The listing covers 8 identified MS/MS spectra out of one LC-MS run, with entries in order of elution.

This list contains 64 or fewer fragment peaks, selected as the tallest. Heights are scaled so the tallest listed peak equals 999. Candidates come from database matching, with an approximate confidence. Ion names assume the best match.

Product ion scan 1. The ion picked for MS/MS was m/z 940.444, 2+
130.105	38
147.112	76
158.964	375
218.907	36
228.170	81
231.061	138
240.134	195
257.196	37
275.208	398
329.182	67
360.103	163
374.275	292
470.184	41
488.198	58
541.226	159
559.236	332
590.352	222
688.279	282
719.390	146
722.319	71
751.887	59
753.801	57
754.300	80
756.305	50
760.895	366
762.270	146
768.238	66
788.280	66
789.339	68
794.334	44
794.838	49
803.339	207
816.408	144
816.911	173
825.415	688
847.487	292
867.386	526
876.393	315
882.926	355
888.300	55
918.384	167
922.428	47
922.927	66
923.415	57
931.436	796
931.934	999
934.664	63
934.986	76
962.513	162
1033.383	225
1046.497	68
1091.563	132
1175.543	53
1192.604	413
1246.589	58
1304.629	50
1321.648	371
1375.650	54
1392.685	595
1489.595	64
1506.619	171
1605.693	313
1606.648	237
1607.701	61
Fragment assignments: 147.112 y1, 275.208 y2, 374.275 y3, 590.352 y5, 719.390 y6, 847.487 y7, 962.513 y8, 1091.563 y9, 1192.604 y10, 1321.648 y11, 1392.685 y12, 760.895 y13^2, 825.415 y14^2, 882.926 y15^2, 231.061 b2, 360.103 b3, 488.198 b4, 559.236 b5, 688.279 b6, 1033.383 b9, 1506.619 b13, 753.801 b13^2, 1605.693 b14, 803.339 b14^2, 867.386 b15^2, 257.196 y2-H2O, 1304.629 y11-NH3, 1375.650 y12-NH3, 751.887 y13-H2O^2, 816.408 y14-H2O^2, 816.911 y14-NH3^2, 470.184 b4-H2O, 541.226 b5-H2O, 1489.595 b13-NH3, 794.334 b14-H2O^2, 794.838 b14-NH3^2, 931.436 p-H2O^2, 931.934 p-NH3^2, 228.170 internal-VK, 329.182 internal-EKA, 754.300 b13^2 iso1
Proposed peptide: DDEKAETEDKESEVKK, 99%
Elemental formula: C76H126N20O35 | Calculated monoisotopic mass: 1878.8694 Da | Precursor neutral mass: 1878.873 Da

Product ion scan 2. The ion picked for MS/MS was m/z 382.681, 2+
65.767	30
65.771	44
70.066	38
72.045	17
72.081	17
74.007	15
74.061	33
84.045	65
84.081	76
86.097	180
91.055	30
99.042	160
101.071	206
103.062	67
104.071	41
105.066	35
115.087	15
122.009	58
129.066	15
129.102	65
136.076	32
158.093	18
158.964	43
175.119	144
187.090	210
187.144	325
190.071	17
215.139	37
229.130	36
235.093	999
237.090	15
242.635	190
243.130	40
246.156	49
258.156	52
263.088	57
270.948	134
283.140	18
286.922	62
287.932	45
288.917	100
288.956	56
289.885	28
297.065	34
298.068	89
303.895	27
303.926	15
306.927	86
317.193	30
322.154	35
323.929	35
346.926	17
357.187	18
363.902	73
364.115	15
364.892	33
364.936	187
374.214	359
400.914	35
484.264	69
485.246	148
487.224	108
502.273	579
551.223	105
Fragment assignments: 175.119 y1, 246.156 y2, 317.193 y3, 374.214 y4, 502.273 y5, 263.088 b2, 158.093 y1-NH3, 229.130 y2-NH3, 357.187 y4-NH3, 485.246 y5-NH3, 243.130 y5-NH3^2, 122.009 a1, 235.093 a2, 129.066 internal-GA, 84.045 imm(Q-NH3), 86.097 imm(L/I), 101.071 imm(Q)
Proposed peptide: C[+45.9877]IQGAAR, 90%
Precursor neutral mass: 763.347 Da

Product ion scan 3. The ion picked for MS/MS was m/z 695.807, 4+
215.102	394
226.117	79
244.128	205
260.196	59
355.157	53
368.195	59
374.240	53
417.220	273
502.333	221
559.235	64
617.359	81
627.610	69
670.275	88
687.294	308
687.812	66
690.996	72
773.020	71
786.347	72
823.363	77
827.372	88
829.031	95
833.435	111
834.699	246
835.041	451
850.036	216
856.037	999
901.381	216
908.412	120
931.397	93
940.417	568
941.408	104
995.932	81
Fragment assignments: 260.196 y2, 374.240 y3, 502.333 y4, 617.359 y5, 833.435 y7, 417.220 y7^2, 670.275 y11^2, 827.372 y14^2, 940.417 y16^2, 856.037 y22^3, 215.102 b2, 901.381 b8, 908.412 y16-CH4SO^2, 931.397 y16-H2O^2, 995.932 y17-NH3^2, 244.128 a3, 226.117 internal-QP, 355.157 internal-EQP
Proposed peptide: DVGEDKEQPEADKM(+15.99)DEDTDDKNLK, 90%
Elemental formula: C111H178N30O51S | Calculated monoisotopic mass: 2779.1978 Da | Precursor neutral mass: 2779.199 Da

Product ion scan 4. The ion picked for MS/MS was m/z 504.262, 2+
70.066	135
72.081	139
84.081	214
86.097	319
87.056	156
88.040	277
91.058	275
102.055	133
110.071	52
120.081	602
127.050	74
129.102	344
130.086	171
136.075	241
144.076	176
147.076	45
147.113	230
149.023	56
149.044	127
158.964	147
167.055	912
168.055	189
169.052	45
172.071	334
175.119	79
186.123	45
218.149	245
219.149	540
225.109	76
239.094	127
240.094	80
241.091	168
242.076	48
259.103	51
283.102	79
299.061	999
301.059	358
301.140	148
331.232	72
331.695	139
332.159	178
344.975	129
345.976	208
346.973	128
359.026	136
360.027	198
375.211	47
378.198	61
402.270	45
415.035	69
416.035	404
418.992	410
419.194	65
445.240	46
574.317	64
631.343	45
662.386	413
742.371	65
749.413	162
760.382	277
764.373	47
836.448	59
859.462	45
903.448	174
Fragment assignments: 147.113 y1, 218.149 y2, 331.232 y3, 402.270 y4, 662.386 y6, 331.695 y6^2, 749.413 y7, 375.211 y7^2, 836.448 y8, 172.071 b2, 259.103 b3, 129.102 y1-H2O, 130.086 y1-NH3, 241.091 b3-H2O, 242.076 b3-NH3, 87.056 a1, 144.076 a2, 332.159 internal-PYA, 419.194 internal-SPYA, 445.240 internal-PYAI, 70.066 imm(P), 84.081 imm(K-NH3), 86.097 imm(L/I), 136.075 imm(Y)
Proposed peptide: NGSSPYAIAK, 99%
Elemental formula: C44H70N12O15 | Calculated monoisotopic mass: 1006.5084 Da | Precursor neutral mass: 1006.509 Da

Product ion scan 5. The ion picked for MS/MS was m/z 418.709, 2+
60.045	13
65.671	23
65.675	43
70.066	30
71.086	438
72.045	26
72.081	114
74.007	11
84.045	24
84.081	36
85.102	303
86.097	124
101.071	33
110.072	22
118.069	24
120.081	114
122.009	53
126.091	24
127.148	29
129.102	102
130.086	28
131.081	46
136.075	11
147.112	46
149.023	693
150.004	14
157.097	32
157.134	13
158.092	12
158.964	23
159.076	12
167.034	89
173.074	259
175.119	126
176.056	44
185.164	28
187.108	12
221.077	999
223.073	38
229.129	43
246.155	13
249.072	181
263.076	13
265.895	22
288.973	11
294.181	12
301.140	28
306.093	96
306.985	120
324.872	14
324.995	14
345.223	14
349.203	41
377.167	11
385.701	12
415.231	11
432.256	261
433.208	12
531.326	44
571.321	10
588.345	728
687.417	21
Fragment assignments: 175.119 y1, 246.155 y2, 345.223 y3, 432.256 y4, 531.326 y5, 588.345 y6, 687.417 y7, 249.072 b2, 306.093 b3, 158.092 y1-NH3, 229.129 y2-NH3, 415.231 y4-NH3, 571.321 y6-NH3, 122.009 a1, 221.077 a2, 129.102 internal-VG-CO, 157.097 internal-VG, 187.108 internal-VS, 60.045 imm(S), 72.081 imm(V)
Proposed peptide: C[+45.9877]VGVSVAR, 90%
Precursor neutral mass: 835.403 Da

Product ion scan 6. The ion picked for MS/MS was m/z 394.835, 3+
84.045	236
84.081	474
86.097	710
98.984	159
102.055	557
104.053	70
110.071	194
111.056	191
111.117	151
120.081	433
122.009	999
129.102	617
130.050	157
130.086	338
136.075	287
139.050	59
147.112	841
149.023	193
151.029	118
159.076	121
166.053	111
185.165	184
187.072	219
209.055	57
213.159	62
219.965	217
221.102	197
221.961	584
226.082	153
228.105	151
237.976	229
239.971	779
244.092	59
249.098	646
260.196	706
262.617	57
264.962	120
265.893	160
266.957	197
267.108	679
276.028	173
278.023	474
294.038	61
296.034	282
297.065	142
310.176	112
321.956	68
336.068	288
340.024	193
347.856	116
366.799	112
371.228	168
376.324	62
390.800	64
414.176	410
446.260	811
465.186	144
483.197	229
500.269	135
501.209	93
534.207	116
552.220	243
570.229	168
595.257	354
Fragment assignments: 147.112 y1, 260.196 y2, 446.260 y4, 595.257 y5, 267.108 b2, 414.176 b3, 501.209 b4, 129.102 y1-H2O, 130.086 y1-NH3, 371.228 y3-H2O, 249.098 b2-H2O, 483.197 b4-H2O, 570.229 b5-H2O, 102.055 a1, 159.076 internal-GE-CO, 187.072 internal-GE, 336.068 internal-C[+45.9877]GE, 84.045 imm(E-H2O), 84.081 imm(K-NH3), 86.097 imm(L/I), 110.071 imm(H), 120.081 imm(F)
Proposed peptide: EHFSSC[+45.9877]GEIK, 90%
Precursor neutral mass: 1181.483 Da

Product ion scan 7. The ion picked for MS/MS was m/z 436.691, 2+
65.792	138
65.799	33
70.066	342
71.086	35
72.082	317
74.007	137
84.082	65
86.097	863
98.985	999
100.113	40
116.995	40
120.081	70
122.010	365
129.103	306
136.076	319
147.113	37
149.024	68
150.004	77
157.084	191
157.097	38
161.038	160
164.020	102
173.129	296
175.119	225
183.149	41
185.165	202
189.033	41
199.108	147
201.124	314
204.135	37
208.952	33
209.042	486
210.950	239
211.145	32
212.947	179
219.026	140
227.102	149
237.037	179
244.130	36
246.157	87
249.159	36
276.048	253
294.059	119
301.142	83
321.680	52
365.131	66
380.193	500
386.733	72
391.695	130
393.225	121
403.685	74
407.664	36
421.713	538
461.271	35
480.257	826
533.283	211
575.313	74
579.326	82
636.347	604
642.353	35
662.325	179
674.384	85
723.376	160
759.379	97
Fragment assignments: 175.119 y1, 246.157 y2, 393.225 y3, 480.257 y4, 579.326 y5, 636.347 y6, 723.376 y7, 237.037 b2, 294.059 b3, 219.026 b2-H2O, 276.048 b3-H2O, 122.010 a1, 209.042 a2, 244.130 internal-SGV, 72.082 imm(V), 120.081 imm(F)
Proposed peptide: C[+45.9877]SGVSFAR, 90%
Precursor neutral mass: 871.367 Da

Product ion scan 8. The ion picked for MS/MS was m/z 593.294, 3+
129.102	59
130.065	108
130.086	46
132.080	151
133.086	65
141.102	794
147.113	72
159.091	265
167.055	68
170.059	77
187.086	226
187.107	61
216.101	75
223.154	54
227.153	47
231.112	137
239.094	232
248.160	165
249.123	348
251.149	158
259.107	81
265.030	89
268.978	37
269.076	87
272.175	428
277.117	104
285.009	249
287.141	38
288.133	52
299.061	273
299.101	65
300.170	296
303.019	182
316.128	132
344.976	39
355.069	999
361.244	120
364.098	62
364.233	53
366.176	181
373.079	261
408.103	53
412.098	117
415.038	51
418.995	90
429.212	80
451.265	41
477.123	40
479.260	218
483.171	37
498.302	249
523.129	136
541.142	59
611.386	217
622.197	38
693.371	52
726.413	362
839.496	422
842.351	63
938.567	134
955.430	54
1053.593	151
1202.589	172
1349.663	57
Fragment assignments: 147.113 y1, 248.160 y2, 361.244 y3, 498.302 y4, 611.386 y5, 726.413 y6, 839.496 y7, 938.567 y8, 1053.593 y9, 1202.589 y10, 1349.663 y11, 300.170 b2, 429.212 b3, 129.102 y1-H2O, 130.086 y1-NH3, 272.175 a2, 364.098 internal-C[+45.9877]DV, 364.233 internal-IHI, 366.176 internal-DIH, 412.098 internal-FC[+45.9877]D, 479.260 internal-LDIH, 541.142 internal-EFC[+45.9877]D, 159.091 imm(W)
Proposed peptide: LWEFC[+45.9877]DVLDIHITK, 90%
Precursor neutral mass: 1776.860 Da

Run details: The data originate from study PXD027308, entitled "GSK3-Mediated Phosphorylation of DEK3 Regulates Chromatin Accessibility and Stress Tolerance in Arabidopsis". This one is from Arabidopsis thaliana. Sample conditions: material: seedling nuclei; time: 10 days old; treatment: GFP immunoprecipitation; extract: anti-GFP pull-down of cross-linked nuclear extract. Digestion: trypsin. Precursors were fragmented using HCD; instrument: Q Exactive.